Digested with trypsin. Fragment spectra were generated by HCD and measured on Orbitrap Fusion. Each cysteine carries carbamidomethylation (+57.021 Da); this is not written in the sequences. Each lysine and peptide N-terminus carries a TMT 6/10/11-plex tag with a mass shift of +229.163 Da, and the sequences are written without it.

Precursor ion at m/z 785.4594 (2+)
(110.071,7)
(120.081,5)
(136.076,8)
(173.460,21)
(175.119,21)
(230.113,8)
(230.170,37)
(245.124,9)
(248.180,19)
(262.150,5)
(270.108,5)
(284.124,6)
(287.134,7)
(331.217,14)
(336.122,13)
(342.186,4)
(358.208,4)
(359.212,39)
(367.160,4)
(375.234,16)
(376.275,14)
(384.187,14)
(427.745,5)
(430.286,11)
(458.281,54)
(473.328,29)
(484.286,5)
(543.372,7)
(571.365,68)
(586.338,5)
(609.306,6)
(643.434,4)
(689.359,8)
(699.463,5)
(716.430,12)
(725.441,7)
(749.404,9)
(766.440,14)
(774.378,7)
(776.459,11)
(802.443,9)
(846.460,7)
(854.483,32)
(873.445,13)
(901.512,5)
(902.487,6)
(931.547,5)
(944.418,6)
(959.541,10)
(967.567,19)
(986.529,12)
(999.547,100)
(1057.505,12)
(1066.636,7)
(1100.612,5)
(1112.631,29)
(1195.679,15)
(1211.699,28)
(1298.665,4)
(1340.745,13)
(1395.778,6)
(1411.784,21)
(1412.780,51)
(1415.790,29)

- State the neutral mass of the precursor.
  The value is 1568.904 Da, the product of (m/z − 1.00728) and 2.

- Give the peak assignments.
  175.119  y1 +R
262.150  y2 +S
375.234  y3 +I
716.430  y6 +IVE
902.487  y8 +GE
999.547  y9 +P
1112.631  y10 +L
1211.699  y11 +V
359.212  b1 +E
458.281  b2 +V
571.365  b3 +L
725.441  b5 +PG
854.483  b6 +E
967.567  b7 +I
1066.636  b8 +V
1195.679  b9 +E
245.124  y2-NH3
358.208  y3-NH3
331.217  a1
430.286  a2
543.372  a3
284.124  internal PGE
230.170  cleaved tag

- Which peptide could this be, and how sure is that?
  EVLPGEIVEISR (prob. 99%)

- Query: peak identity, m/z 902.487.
  The peak at m/z 902.487 is y8: the last 8 residues (GEIVEISR), charge 1+.

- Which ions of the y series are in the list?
  y1, y2, y3, y6, y8, y9, y10 and y11.

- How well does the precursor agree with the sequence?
  theoretical_mz=785.4561; error=+4.2 ppm.

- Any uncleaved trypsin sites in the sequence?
  None present.